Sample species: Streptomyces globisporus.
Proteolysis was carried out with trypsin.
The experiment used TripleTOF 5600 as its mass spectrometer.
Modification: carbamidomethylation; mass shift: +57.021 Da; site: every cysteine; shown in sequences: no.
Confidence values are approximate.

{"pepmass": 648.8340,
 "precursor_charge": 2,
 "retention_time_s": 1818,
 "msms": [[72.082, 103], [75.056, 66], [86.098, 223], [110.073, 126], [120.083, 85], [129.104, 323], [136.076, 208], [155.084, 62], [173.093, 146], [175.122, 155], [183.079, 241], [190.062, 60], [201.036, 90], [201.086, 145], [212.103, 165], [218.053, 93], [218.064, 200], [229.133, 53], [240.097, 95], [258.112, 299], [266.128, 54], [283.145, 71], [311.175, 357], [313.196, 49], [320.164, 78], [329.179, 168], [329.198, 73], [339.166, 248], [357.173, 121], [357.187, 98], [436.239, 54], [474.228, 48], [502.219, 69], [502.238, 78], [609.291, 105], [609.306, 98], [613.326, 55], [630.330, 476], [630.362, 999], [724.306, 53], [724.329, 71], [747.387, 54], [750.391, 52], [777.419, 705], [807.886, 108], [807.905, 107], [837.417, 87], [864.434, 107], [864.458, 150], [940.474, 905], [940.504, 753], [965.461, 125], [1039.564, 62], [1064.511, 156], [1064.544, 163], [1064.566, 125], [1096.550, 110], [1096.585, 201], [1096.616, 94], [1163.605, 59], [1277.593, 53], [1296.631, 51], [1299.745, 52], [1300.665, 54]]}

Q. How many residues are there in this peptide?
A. Residues: 12.

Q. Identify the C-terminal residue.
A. It is arginine (R).

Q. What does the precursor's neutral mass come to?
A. It is 1295.653 Da, since (m/z − 1.00728) × 2 gives that value.

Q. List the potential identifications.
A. EAGVYFPSLSAR (very strong)

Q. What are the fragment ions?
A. 72.082: immonium V, 86.098: immonium L/I, 120.083: immonium F, 136.076: immonium Y, 173.093: a2, 175.122: y1, 183.079: b2-H2O, 201.086: b2, 229.133: y2-NH3, 240.097: b3-H2O, 258.112: b3, 320.164: internal GVY, 339.166: b4-H2O, 357.173: b4, 502.238: b5-H2O, 613.326: y6-NH3, 630.362: y6, 777.419: y7, 940.474: y8, 1039.564: y9, 1096.585: y10
Probably mixed in: GCLDAGAHVVQLDFTEGR/3 at m/z 648.98, with 609.306: y5, 724.329: y6, 837.417: y7, 1064.544: y9, 1163.605: y10, 1300.665: y11